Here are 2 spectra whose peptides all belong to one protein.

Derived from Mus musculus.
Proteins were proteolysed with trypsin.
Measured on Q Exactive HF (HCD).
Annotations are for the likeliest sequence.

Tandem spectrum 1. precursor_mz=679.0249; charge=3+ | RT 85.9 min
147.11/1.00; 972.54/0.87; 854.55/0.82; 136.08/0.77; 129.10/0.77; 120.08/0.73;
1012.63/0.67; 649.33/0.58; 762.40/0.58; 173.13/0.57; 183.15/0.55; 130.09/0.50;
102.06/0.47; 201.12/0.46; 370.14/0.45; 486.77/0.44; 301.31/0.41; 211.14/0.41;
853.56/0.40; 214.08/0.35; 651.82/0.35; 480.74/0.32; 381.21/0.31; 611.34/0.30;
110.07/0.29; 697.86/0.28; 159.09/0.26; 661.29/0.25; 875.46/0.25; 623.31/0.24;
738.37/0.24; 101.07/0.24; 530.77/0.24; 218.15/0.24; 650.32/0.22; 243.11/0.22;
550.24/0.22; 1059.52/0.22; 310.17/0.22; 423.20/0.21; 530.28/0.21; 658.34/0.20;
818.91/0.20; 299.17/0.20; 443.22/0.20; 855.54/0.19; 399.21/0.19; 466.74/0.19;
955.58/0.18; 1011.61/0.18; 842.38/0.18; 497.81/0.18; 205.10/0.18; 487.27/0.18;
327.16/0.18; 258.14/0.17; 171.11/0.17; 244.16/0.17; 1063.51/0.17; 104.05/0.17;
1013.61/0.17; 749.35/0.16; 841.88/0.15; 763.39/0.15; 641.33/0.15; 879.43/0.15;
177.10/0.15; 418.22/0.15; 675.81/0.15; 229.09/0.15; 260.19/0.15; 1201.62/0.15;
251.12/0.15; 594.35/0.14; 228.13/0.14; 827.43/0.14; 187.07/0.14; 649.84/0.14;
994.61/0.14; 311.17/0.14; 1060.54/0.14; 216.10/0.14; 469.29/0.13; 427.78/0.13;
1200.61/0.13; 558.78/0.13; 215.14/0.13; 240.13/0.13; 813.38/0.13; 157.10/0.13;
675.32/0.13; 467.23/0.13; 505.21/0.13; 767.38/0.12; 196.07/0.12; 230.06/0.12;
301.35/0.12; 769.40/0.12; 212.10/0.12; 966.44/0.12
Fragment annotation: y_1 +K at 147.11, y_2 +A at 218.15, y_6 at 649.33, y_7 +L at 762.40, y_9 +PI at 972.54, y_9++ at 486.77, y_11 +PM at 1200.61, y_13++ +PP at 697.86, b_2 +SL at 201.12, b_4 +NQ at 443.22, b_6 +PT at 641.33, b_7 +P at 738.37, b_10 +PPM at 1063.51, y_1-H2O at 129.10, y_1-NH3 at 130.09, b_6-H2O at 623.31, a_2 at 173.13, int. QPT at 327.16, int. PPPM at 423.20, imm(Q) at 101.07, imm(E) at 102.06, imm(M) at 104.05, y_11 isotope at 1201.62
Sequences that fit: {"SLNQPTPPPMPILSQSEAK": "99%"}

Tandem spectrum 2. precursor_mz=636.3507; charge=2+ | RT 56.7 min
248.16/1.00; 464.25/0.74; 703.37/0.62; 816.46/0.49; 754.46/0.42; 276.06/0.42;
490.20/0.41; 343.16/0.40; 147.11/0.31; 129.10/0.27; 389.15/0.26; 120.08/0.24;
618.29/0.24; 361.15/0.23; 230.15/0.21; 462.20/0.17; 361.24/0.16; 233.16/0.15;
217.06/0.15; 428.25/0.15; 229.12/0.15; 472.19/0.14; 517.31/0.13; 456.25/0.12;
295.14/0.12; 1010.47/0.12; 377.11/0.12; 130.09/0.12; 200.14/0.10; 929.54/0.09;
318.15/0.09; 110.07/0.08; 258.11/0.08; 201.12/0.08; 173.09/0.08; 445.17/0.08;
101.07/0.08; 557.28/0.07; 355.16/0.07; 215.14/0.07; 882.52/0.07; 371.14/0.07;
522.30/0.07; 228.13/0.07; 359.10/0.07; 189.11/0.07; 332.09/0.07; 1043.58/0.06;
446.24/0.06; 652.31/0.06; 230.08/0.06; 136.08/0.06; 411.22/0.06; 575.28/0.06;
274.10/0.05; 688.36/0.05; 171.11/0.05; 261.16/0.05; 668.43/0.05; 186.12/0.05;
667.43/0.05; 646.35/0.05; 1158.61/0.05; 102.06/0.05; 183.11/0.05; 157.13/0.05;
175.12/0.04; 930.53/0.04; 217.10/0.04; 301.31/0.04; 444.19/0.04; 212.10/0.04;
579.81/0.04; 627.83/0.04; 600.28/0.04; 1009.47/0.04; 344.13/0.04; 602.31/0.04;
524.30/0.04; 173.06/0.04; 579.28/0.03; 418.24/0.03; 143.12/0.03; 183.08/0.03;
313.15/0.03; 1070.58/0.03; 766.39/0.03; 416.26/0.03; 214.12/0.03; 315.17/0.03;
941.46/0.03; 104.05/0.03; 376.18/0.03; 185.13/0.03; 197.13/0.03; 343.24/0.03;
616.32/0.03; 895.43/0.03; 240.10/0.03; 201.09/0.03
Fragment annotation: y_1 +K at 147.11, y_3 +RD at 418.24, y_4 +V at 517.31, y_5 +E at 646.35, y_6 +G at 703.37, y_7 +L at 816.46, y_8 +L at 929.54, y_9 +N at 1043.58, y_9++ at 522.30, y_10 +D at 1158.61, y_10++ at 579.81, b_2 +LD at 229.12, b_3 +N at 343.16, b_4 +L at 456.25, y_1-H2O at 129.10, y_1-NH3 at 130.09, a_2 at 201.12, a_3 at 315.17, a_4 at 428.25, prec-NH3++ at 627.83, imm(E) at 102.06
Sequences that fit: {"LDNLLGEVRDK": "99%"}

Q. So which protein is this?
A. Microtubule-actin cross-linking factor 1, isoforms 6/7 (Macf1, Q69ZZ9).